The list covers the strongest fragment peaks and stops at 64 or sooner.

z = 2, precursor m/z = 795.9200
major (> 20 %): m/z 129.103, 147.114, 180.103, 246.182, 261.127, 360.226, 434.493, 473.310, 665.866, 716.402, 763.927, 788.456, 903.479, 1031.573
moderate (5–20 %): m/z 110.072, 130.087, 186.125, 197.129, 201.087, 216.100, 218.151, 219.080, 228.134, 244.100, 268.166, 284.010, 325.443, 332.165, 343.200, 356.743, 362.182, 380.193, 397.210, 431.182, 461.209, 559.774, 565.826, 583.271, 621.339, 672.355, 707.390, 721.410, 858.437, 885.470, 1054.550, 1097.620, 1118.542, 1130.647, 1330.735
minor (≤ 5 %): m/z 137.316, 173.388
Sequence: LM[+15.9949]AEVKDSLDINVK
Estimated probability: 90%
Close rivals: none
Theoretical neutral mass: 1589.8335 Da | Species: Homo sapiens
Identified fragments: y1 = 147.114; y2 = 246.182; y3 = 360.226; y4 = 473.310; y7 = 788.456; y8 = 903.479; y9 = 1031.573; y10 = 1130.647; y10 2+ = 565.826; y12 = 1330.735; y12 2+ = 665.866; b2 = 261.127; b3 = 332.165; b4 = 461.209; b10 = 1118.542; b10 2+ = 559.774; y1-H2O = 129.103; y1-NH3 = 130.087; y3-NH3 = 343.200; y8-H2O = 885.470; y11-H2O 2+ = 621.339; b2-CH4SO = 197.129; b3-CH4SO = 268.166; b4-CH4SO = 397.210; b10-CH4SO = 1054.550; parent-CH4SO 2+ = 763.927; int AE = 201.087; int M[+15.9949]A = 219.080; int IN = 228.134; int DSLD = 431.182

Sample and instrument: The sample was taken from Homo sapiens. Digestion was done with trypsin. The peptide ions were fragmented by HCD.